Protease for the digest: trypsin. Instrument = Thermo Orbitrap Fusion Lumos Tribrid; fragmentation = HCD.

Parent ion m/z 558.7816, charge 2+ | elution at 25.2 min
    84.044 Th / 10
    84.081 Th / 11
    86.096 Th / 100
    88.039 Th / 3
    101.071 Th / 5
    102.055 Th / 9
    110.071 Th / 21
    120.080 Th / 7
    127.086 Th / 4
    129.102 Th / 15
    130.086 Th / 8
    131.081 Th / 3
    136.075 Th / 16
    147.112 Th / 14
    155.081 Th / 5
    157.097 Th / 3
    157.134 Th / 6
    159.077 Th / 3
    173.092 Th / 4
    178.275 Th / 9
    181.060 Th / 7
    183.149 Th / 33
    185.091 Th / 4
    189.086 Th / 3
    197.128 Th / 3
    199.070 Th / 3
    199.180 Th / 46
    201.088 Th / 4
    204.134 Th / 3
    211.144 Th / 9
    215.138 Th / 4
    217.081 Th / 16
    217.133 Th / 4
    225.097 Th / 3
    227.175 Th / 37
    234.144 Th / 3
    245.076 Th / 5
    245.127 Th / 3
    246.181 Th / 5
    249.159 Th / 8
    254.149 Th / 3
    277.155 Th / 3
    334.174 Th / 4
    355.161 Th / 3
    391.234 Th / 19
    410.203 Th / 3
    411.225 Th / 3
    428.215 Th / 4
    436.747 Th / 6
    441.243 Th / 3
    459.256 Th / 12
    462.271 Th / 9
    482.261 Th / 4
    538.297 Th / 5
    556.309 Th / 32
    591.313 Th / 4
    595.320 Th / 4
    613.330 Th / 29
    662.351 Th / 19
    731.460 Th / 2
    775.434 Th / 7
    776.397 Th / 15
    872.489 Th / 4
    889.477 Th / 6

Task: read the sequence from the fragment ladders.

Converting the precursor at m/z 558.7816 (2+) to neutral mass gives 1115.549 Da.

y series, read from the C-terminus, beginning at water plus a proton (19.018):
y1 147.112: +128.094 = K
y3 391.234: +244.122 = tentatively F + P, or L/I + M, order unknown
y4 462.271: +71.037 = A
y5 591.313: +129.042 = E
y6 662.351: +71.038 = A
y7 775.434: +113.083 = L/I
y8 872.489: +97.055 = P
What remains between the final y ion and the whole peptide (MH+)? 244.07 = tentatively D + E, order unknown

Putting the steps together: (244.07 Da)PLAEA(244.122 Da)K. This is not a full sequence. L is written for L/I.

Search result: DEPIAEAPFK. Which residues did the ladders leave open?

DE accounts for the 244.07 gap (calc. 244.070).
PF accounts for the 244.122 gap (calc. 244.121).
Whole peptide: calculated 1115.550 Da, measured 1115.549.

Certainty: 0.99
Peaks accounted for: 147.112 = y1+, 391.234 = y3+, 462.271 = y4+, 591.313 = y5+, 662.351 = y6+, 775.434 = y7+, 872.489 = y8+, 436.747 = y8++, 245.076 = b2+, 129.102 = y1-H2O+, 130.086 = y1-NH3+, 277.155 = y2-NH3+, 88.039 = a1+, 217.081 = a2+, 411.225 = int EPIA, 482.261 = int PIAEA, 84.044 = imm E-H2O, 84.081 = imm K-NH3, 86.096 = imm L/I, 102.055 = imm E, 120.080 = imm F